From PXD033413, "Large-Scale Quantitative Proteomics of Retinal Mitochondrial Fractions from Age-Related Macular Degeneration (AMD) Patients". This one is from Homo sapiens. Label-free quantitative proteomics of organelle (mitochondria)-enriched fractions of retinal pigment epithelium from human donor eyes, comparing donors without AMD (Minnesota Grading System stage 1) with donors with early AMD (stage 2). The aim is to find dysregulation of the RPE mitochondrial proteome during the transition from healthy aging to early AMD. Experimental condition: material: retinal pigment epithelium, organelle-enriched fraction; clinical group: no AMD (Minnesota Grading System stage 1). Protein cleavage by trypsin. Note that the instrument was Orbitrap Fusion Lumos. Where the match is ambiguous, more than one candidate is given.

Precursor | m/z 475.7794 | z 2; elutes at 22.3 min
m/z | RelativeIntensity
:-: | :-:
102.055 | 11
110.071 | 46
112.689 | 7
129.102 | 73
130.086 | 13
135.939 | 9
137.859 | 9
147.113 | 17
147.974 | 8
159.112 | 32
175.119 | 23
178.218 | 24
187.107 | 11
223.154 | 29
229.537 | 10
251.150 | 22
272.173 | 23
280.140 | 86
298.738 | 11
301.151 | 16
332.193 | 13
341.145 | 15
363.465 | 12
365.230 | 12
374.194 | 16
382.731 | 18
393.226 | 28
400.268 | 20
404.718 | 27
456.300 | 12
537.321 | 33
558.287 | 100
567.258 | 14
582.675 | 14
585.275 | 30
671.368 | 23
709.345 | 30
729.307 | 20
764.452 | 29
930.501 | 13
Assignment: SVNLHKPR (0.99)
Calculated mass: 949.5457 Da; Precursor error: -1.6 ppm; Bonds covered: 6 of 7; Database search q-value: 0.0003; Protein match: Peroxisomal ATPase PEX1 (PEX1, O43933); Residues: 828-835; Protein's organism: Homo sapiens; Measured neutral mass: 949.544 Da; Residues whose order the peaks leave open: S1-V2
Peak annotations: 110.071: imm. H, 537.321: y(4)+, 159.112: a(2)+, 764.452: y(6)+, 175.119: y(1)+, 272.173: y(2)+, 400.268: y(3)+, 382.731: y(6)++, 301.151: b(3)+, 187.107: b(2)+
Probable second peptide in the scan: AAHIPENAK/2 at m/z 475.76, with 147.113: y(1)+, 280.140: b(3)+, 332.193: y(3)+, 393.226: b(4)+, 558.287: y(5)+, 671.368: y(6)+